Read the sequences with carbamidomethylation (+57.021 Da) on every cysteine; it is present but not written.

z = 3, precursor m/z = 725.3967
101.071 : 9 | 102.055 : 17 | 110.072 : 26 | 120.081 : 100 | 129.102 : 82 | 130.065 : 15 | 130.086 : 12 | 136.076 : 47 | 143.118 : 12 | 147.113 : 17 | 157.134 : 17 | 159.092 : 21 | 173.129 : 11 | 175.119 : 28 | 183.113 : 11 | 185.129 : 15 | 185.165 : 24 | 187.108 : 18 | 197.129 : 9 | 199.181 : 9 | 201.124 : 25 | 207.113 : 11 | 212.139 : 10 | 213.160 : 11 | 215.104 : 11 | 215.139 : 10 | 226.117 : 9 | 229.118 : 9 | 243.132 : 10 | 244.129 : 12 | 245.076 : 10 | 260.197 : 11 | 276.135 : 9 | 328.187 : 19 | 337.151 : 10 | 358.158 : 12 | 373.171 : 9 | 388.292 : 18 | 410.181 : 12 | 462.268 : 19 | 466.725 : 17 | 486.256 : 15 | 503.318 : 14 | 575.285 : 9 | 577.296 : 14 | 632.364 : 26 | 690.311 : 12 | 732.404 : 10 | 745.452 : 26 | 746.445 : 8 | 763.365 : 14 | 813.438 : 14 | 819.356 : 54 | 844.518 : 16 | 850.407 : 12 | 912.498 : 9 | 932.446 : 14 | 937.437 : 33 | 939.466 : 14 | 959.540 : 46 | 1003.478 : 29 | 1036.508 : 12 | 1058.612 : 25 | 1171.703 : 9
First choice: M(ox)KDLADELALVDVIEDKLK (prob. 0.90)
Modified residues: oxidation on M1 | Calculated monoisotopic mass: 2173.1552 Da | Precursor mass error: +6.0 ppm | Bonds covered: 15 of 18 | Residues the ladder does not order: M1-K2, D3-A5
What each peak is: 129.102 y1-H2O, 819.356 b7, 959.540 y8, 1003.478 b9, 632.364 y5, 745.452 y6, 1058.612 y9, 328.187 int LVD, 388.292 y3, 147.113 y1, 102.055 imm(E), 466.725 b8²⁺, 844.518 y7, 486.256 int IEDK, 503.318 y4, 932.446 b8, 690.311 b6, 410.181 b7²⁺, 358.158 int DEL, 130.086 y1-NH3, 260.197 y2, 212.139 b2-CH4SO, 337.151 b6-NH3²⁺, 373.171 int EDK, 575.285 b5, 1171.703 y10, 276.135 b2

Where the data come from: The sample material stems from Homo sapiens. Recorded for this sample: material: primary fibroblasts; treatment: interleukin 1-beta; extract: cytoplasmic fraction; method: Q Exactive, data-dependent, label-free. Peptides were fragmented with HCD.